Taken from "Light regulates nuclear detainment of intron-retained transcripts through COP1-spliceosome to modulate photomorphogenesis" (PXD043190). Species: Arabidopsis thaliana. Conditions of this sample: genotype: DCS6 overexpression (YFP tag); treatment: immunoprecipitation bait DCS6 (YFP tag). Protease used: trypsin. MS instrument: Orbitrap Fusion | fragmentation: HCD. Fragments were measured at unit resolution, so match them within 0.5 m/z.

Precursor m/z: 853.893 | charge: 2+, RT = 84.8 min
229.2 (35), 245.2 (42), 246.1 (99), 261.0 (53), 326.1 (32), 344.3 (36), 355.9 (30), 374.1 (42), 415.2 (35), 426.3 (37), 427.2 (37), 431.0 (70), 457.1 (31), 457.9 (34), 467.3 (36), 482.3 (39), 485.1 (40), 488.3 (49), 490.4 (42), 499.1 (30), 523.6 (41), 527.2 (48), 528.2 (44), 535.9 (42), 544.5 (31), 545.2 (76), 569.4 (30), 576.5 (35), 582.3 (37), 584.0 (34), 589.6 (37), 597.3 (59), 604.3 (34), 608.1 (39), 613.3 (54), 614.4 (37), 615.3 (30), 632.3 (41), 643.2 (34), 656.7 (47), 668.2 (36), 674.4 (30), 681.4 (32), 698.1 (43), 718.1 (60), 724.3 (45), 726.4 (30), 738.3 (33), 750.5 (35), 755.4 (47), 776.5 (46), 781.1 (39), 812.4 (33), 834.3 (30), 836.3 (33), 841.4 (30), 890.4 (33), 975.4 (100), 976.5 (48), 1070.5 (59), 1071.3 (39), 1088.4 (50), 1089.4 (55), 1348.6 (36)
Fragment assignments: 246.1 y2, 488.3 y4, 545.2 b5, 632.3 b6, 975.4 b9, 1348.6 b12, 457.1 b4-NH3, 527.2 b5-H2O, 1070.5 b10-H2O, 976.5 b9 13C, 1071.3 b10-H2O 13C
Plausible peptides:
  QSEEASIDDLMELVQ, 99%
PTMs: none; Formula: C70H115N17O30S; Calculated mass: 1705.7716 Da; Explained intensity: 23%; Backbone bonds with an ion: 6 of 14; Source protein: 26S proteasome non-ATPase regulatory subunit 2 homolog A (RPN1A, Q9SIV2); Location: 170-184; Specificity: one end was not made by the enzyme